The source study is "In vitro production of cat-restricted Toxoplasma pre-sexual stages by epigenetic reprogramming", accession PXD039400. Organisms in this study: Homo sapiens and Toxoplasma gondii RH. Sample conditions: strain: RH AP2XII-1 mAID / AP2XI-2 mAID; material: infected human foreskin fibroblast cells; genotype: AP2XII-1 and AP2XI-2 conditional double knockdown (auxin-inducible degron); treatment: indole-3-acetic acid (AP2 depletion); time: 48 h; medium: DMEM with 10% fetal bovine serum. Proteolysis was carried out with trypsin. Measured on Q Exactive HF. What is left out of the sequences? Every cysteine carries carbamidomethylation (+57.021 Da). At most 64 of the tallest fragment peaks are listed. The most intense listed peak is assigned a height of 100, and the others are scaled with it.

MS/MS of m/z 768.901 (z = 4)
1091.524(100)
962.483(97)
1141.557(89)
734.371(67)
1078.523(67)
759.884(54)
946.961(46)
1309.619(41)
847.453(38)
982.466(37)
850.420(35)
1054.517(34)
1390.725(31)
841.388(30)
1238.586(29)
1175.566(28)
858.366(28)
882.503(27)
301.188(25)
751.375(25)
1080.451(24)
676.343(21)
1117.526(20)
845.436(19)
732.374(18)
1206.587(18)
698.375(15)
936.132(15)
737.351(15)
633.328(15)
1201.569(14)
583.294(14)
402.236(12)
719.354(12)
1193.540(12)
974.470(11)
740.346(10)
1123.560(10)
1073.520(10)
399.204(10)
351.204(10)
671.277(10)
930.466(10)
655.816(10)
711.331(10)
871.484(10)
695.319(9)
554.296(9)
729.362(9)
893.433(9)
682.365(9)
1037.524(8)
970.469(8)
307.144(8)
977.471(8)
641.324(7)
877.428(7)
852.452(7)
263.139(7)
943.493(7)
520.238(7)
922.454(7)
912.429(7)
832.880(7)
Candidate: TIQKPSINVQAPIDEKDNVHYVYICK
Reliability: good, 90%
Modified residues: only the fixed ones | Elemental formula: C137H218N36O42S | Calculated monoisotopic mass: 3071.5750 Da | Share of listed intensity explained: 14% | Bonds covered: 9 of 25 | From protein: Methyltransferase-like protein1 (BN1205_094150, B9PJM6) | Protein positions: 175-200 | Taxon: Toxoplasma gondii | Observed mass: 3071.575 Da
Fragment matches: {"y2 +CK": 307.144, "y4 +YI": 583.294, "y5 +V": 682.365, "y6 +Y": 845.436, "y7 +H": 982.466, "y9+++ +NV": 399.204, "y10++ +D": 655.816, "y15++": 946.961, "b8": 882.503, "y13-H2O++": 832.880, "b19-NH3++": 1037.524}